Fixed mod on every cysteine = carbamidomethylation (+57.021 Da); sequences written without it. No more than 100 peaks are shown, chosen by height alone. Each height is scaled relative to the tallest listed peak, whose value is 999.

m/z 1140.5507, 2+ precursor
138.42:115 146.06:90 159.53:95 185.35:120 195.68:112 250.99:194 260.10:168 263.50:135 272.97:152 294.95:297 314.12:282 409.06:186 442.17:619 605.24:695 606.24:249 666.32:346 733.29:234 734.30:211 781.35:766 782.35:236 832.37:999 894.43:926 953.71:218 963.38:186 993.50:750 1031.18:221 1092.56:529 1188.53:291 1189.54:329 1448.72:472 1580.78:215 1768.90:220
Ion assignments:
mz,ion
666.32,y6
781.35,y7
894.43,y8
993.50,y9
1092.56,y10
1448.72,y13
314.12,b3
442.17,b4
605.24,b5
733.29,b6
832.37,b7
1188.53,b10
260.10,internal-MQ
606.24,b5 13C
782.35,y7 13C
1189.54,b10 13C
Peptide call: (pyro)-QAMQYQVLNEVVIDRGPSSY
Estimated probability: 0.99
Modified residues: cyclisation to pyroglutamate on the N-terminus | Calculated monoisotopic mass: 2279.0892 Da | Error: -1.0 ppm | Matched intensity: 74% | Bonds covered: 10 of 19 | Protein match: NAD kinase (NADK, O95544) | Position in protein: 276-295 | Observed mass: 2279.087 Da | Residues whose order the peaks leave open: Q1-M3, L8-E10, R15-Y20

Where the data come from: Sample from Homo sapiens. How were the ions fragmented? By HCD.